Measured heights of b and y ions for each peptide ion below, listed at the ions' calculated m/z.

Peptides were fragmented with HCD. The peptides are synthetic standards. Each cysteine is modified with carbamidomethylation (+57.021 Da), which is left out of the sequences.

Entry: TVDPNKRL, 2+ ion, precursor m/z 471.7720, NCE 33
201.123 (I=24) [b2]
288.203 (I=1) [y2]
314.200 (I=31) [y5^2]
316.150 (I=11) [b3]
371.714 (I=15) [y6^2]
416.298 (I=3) [y3]
421.248 (I=3) [y7^2]
530.341 (I=6) [y4]
627.394 (I=100) [y5]
742.421 (I=39) [y6]
841.489 (I=1) [y7]

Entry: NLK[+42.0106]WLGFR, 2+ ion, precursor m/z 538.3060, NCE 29
175.119 (I=7) [y1]
228.134 (I=13) [b2]
322.187 (I=4) [y2]
379.209 (I=34) [y3]
398.240 (I=45) [b3]
424.742 (I=13) [y6^2]
481.285 (I=7) [y7^2]
492.293 (I=35) [y4]
584.319 (I=7) [b4]
678.372 (I=100) [y5]
697.403 (I=1) [b5]
848.478 (I=68) [y6]
961.562 (I=1) [y7]

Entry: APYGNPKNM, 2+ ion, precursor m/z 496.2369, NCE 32
150.058 (I=22) [y1]
169.097 (I=56) [b2]
264.101 (I=34) [y2]
332.160 (I=7) [b3]
364.690 (I=3) [b7^2]
389.182 (I=8) [b4]
392.196 (I=11) [y3]
412.192 (I=2) [y7^2]
421.711 (I=2) [b8^2]
460.718 (I=100) [y8^2]
489.249 (I=91) [y4]
503.225 (I=24) [b5]
600.278 (I=3) [b6]
603.292 (I=10) [y5]
660.313 (I=48) [y6]
728.373 (I=16) [b7]
823.377 (I=71) [y7]
842.416 (I=3) [b8]
920.429 (I=12) [y8]